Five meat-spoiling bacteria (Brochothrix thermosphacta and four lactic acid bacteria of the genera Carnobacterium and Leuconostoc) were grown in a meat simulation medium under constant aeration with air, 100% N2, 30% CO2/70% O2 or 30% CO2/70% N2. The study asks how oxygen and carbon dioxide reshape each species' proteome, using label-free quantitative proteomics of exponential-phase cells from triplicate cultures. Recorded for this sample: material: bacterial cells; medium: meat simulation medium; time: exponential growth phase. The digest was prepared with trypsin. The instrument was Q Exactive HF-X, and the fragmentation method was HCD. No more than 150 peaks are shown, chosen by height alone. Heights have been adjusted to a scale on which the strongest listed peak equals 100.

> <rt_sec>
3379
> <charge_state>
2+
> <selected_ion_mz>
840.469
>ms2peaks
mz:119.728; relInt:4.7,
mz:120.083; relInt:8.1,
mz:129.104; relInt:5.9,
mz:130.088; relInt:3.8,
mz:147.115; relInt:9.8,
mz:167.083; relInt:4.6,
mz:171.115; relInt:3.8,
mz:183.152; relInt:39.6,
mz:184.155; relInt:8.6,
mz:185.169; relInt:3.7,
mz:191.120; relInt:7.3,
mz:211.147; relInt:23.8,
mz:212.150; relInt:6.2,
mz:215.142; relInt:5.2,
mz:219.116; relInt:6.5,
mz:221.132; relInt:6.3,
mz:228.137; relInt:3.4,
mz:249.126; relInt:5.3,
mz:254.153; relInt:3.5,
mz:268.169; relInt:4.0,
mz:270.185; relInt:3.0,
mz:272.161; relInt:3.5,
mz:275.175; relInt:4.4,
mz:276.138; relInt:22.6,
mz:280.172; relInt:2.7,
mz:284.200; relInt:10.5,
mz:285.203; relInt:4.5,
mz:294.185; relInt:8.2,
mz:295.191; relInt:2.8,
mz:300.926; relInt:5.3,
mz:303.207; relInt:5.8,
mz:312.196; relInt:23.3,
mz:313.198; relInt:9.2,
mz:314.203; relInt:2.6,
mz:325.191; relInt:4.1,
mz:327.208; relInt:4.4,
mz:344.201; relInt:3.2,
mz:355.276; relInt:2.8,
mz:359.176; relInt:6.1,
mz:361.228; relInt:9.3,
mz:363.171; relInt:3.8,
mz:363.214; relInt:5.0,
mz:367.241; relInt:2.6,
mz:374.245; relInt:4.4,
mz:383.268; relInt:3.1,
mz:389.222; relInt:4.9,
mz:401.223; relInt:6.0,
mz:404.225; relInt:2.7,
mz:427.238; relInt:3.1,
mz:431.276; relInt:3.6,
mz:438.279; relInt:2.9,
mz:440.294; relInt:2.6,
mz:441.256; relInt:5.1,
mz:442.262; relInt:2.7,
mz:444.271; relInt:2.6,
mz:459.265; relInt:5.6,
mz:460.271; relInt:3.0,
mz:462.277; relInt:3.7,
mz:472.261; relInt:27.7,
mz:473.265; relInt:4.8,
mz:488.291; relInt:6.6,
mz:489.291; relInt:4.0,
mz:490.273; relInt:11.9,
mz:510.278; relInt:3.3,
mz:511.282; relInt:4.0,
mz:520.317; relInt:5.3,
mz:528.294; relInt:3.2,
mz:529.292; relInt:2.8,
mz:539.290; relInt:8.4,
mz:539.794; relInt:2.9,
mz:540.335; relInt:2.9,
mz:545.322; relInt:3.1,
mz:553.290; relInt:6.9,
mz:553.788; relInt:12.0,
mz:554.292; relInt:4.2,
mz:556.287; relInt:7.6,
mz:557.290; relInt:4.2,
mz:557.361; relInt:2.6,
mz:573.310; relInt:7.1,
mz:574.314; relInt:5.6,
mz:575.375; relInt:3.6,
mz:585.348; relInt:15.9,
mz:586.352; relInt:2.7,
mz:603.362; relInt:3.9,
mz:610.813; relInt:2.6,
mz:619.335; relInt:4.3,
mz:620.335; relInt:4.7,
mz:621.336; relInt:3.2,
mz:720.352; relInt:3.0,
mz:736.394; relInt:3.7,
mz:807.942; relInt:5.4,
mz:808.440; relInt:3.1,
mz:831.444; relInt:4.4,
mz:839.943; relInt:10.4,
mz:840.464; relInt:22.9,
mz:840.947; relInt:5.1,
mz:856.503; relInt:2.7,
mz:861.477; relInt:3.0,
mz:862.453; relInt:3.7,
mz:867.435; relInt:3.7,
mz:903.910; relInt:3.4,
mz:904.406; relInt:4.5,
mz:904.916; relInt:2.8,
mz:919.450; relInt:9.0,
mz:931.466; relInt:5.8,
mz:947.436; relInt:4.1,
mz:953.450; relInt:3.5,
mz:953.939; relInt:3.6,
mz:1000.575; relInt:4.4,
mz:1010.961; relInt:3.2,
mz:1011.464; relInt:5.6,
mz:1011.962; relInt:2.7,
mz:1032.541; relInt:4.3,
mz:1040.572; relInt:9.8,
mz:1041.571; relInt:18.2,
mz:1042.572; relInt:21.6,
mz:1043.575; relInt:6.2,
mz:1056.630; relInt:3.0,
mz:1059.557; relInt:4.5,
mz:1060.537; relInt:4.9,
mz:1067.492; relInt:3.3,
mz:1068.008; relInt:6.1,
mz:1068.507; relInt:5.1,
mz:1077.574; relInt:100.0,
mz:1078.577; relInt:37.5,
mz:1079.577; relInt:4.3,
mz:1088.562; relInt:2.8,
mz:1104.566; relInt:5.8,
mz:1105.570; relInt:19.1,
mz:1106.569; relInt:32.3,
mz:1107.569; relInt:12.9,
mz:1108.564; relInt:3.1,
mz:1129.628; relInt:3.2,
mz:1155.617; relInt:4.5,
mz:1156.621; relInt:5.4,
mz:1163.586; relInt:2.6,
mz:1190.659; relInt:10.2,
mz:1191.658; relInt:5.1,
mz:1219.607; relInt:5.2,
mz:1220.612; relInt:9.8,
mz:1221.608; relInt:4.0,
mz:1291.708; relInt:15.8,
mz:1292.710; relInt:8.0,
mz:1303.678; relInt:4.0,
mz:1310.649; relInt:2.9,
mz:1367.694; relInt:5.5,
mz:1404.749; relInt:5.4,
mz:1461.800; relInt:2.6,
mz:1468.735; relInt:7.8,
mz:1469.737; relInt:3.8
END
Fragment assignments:
* 147.115 = y1
* 520.317 = y5
* 736.394 = y7
* 867.435 = y8
* 1077.574 = y10
* 539.290 = y10++
* 1190.659 = y11
* 1291.708 = y12
* 219.116 = b2
* 276.138 = b3
* 389.222 = b4
* 490.273 = b5
* 603.362 = b6
* 129.104 = y1-H2O
* 130.088 = y1-NH3
* 1059.557 = y10-H2O
* 1060.537 = y10-NH3
* 472.261 = b5-H2O
* 585.348 = b6-H2O
* 191.120 = a2
* 361.228 = a4
* 462.277 = a5
* 840.464 = prec++
* 294.185 = internal-TIP-H2O
* 312.196 = internal-TIP
* 120.083 = immonium F
* 295.191 = internal-TIP-H2O 13C
* 313.198 = internal-TIP 13C
* 314.203 = internal-TIP 13C2
* 473.265 = b5-H2O 13C
* 539.794 = y10++ 13C
* 586.352 = b6-H2O 13C
* 1078.577 = y10 13C
* 1079.577 = y10 13C2
* 1191.658 = y11 13C
* 1292.710 = y12 13C
Plausible peptides:
* AFGLTIPLMTDSTGKK - 0.99
Modifications: none
Calculated mass: 1678.8964 Da
Backbone bonds with an ion: 9 of 15
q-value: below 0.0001
Stretches of unproven order: A1-F2, P7-L8, T10-D11, S12-K15